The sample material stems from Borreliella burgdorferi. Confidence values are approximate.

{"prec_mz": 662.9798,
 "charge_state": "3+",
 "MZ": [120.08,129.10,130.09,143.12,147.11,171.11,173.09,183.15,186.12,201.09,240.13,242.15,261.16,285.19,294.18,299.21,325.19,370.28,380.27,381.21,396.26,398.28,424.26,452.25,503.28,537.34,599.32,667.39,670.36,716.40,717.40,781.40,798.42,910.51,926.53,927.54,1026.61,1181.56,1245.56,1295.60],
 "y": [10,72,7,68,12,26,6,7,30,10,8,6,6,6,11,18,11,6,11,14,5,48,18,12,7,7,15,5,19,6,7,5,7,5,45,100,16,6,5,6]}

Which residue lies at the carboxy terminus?
Lysine, i.e. K.

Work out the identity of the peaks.
147.11,y1 +K
294.18,y2 +F
381.21,y3 +S
452.25,y4 +A
599.32,y5 +F
670.36,y6 +A
798.42,y7 +Q
1245.56,y11
171.11,b2 +GI
242.15,b3 +A
129.10,y1-18
130.09,y1-17
1181.56,y11-64
1295.60,y12-64
143.12,a2
120.08,imm. F

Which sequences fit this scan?
GIAEEKNGDM[Oxidation]QQAFASFK
Reliability: 99%

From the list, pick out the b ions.
b2 and b3.

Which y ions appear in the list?
y1, y2, y3, y4, y5, y6, y7 and y11.

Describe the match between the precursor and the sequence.
The calculated value is m/z 662.9790, and the resulting error is +1.1 ppm.

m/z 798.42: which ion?
The identity of the m/z 798.42 peak is y7: the last 7 residues (QAFASFK), charge 1+.